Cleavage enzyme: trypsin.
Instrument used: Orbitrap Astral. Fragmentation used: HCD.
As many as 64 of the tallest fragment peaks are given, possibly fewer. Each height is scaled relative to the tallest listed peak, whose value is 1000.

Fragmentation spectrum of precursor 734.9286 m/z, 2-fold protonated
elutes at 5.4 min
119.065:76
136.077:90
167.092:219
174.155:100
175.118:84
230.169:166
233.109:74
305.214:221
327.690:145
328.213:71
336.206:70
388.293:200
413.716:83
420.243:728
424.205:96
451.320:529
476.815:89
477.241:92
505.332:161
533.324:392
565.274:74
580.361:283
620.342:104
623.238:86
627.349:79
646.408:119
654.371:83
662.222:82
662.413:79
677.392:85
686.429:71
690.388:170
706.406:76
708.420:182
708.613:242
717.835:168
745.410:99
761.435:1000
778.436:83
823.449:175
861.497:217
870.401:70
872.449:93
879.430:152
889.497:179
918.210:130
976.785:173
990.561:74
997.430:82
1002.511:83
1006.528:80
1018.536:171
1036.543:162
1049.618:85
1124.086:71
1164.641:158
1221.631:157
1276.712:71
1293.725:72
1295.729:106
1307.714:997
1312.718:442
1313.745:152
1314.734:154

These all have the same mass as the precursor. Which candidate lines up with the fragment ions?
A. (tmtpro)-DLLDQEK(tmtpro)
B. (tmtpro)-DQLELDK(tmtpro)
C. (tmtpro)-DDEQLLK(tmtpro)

A: (tmtpro)-DLLDQEK(tmtpro). Matched fragment ions of the b and y series: 11 for A, 4 for B and 4 for C.

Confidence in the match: 0.99
What each peak is: {"b4+": 761.435, "b1+": 420.243, "y1+": 451.320, "b2+": 533.324, "y2+": 580.361, "cleaved tag": 305.214, "a5+": 861.497, "y3+": 708.420, "b5+": 889.497, "y4+": 823.449, "b6+": 1018.536, "a2+": 505.332, "b3+": 646.408, "y6+": 1049.618}